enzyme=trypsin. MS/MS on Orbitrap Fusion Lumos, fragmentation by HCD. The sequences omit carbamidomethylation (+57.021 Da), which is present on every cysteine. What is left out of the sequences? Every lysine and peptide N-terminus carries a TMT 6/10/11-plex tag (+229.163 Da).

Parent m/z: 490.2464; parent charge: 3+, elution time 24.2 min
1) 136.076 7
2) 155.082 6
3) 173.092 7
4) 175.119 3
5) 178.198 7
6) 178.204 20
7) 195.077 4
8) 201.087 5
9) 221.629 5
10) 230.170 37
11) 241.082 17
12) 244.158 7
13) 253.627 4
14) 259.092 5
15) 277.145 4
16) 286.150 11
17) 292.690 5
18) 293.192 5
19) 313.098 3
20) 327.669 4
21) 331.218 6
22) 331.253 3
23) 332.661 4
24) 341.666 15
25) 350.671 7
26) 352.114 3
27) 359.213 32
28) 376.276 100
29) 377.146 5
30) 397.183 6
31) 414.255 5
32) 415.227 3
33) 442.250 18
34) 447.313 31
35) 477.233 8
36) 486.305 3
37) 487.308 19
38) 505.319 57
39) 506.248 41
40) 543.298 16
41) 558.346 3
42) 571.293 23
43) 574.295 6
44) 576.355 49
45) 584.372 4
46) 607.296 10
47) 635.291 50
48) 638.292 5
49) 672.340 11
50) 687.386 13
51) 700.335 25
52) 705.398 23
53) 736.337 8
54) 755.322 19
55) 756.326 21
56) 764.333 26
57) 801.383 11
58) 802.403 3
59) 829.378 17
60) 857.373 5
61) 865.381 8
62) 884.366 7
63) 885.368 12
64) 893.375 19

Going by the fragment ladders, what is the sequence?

For the precursor at m/z 490.2464 in charge state 3+, the neutral mass is 1467.717 Da.

y ladder, read from the C-terminal end, beginning with water plus a proton (19.018):
y1 376.276: +357.258 = K(+229.16)
y2 505.319: +129.043 = E
y3 576.355: +71.036 = A
y4 705.398: +129.043 = E
Last y ion to whole peptide (MH+): 763.33 = a gap (residues unknown)

b series, read from the N-terminus, starting from a proton (1.007):
b1 359.213: +358.206 = E with the terminal +229.16
b2 506.248: +147.035 = M(+15.99)
b3 635.291: +129.043 = E
b4 764.333: +129.042 = E
b5 893.375: +129.042 = E
MH+ - H2O - last b ion: 557.34 = a gap (residues unknown)

The match is the peptide EM[+15.9949]EEEAEK. Its calculated mass is 1467.717 Da.

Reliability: firm, 99%
Fragment matches:
| m/z | ion |
|---|---|
| 173.092 | int. EA-28 |
| 201.087 | int. EA |
| 230.170 | tag ion |
| 241.082 | int. EE-18 |
| 244.158 | y2-18^2+ |
| 259.092 | int. EE |
| 331.218 | a1 |
| 359.213 | b1 |
| 376.276 | y1 |
| 442.250 | b2-64 |
| 487.308 | y2-18 |
| 505.319 | y2 |
| 506.248 | b2 |
| 558.346 | y3-18 |
| 571.293 | b3-64 |
| 576.355 | y3 |
| 607.296 | a3 |
| 635.291 | b3 |
| 687.386 | y4-18 |
| 700.335 | b4-64 |
| 705.398 | y4 |
| 736.337 | a4 |
| 764.333 | b4 |
| 829.378 | b5-64 |
| 865.381 | a5 |
| 893.375 | b5 |